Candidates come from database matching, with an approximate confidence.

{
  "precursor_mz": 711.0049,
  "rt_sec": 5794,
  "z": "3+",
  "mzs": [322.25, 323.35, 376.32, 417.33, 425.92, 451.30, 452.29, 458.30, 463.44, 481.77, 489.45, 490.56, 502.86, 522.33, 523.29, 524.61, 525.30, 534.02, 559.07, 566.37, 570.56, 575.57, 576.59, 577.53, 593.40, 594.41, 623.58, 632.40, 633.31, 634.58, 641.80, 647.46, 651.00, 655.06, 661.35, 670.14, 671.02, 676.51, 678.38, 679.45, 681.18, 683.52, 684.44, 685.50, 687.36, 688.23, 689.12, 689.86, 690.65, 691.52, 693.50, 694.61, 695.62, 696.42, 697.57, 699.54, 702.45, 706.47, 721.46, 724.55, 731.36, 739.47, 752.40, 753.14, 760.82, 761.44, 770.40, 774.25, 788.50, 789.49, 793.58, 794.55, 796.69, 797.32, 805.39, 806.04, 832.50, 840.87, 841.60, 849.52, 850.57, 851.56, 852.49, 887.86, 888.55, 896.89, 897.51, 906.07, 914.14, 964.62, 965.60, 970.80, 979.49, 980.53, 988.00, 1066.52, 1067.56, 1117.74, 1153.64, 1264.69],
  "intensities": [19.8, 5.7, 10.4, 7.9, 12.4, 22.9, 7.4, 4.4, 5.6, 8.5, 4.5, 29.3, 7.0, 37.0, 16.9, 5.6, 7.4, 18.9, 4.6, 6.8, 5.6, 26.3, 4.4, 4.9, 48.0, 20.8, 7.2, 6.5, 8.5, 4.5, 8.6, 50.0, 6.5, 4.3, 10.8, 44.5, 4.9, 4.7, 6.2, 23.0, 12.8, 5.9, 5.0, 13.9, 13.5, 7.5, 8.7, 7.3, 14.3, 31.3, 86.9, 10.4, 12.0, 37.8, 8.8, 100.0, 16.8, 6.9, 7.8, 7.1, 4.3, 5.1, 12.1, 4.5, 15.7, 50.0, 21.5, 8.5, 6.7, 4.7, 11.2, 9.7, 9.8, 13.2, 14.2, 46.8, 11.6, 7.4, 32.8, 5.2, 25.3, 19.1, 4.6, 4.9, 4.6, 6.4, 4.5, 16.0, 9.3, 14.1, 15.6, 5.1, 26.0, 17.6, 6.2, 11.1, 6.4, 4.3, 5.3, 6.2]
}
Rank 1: (+229.16)-VMNM(+15.99)EESTNGSLAAEFR (confidence 0.50); (+229.16)-VM(+15.99)NMEESTNGSLAAEFR (confidence 0.45)
Protein: Signal transducer and activator of transcription 1-alpha/beta (STAT1, P42224); Organism: Homo sapiens; Neutral mass: 2129.993 Da
Peak identities, taking the likeliest candidate: 322.25 -> y2, 425.92 -> y8(2+) or b5(2+), 451.30 -> y3, 452.29 -> y3 13C, 522.33 -> y4, 523.29 -> y4 13C, 593.40 -> y5, 594.41 -> y5 13C, 670.14 -> b10(2+), 706.47 -> y6, 721.46 -> b4, 793.58 -> y7, 805.39 -> b13(2+), 832.50 -> b5-18 or y8-18, 850.57 -> y8 or b5, 964.62 -> y9, 979.49 -> b6, 980.53 -> b6 13C, 1066.52 -> b7, 1067.56 -> b7 13C

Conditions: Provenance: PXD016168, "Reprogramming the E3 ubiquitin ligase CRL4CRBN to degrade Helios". Origin (species): Homo sapiens. Sample details: run type: fraction series; strain: Jurkat; material: cells; health: T-cell acute lymphoblastic leukemia cell line; time: 4 hours; tmt channels: vehicle (DMSO) x3, ALV1 1 µM, ALV2 1 µM; fraction: 21. The protease used was trypsin. Mass spectrometer: Orbitrap Fusion Lumos. Fragmentation method: CID. Fragment masses are of low resolution, good to about 0.5 m/z.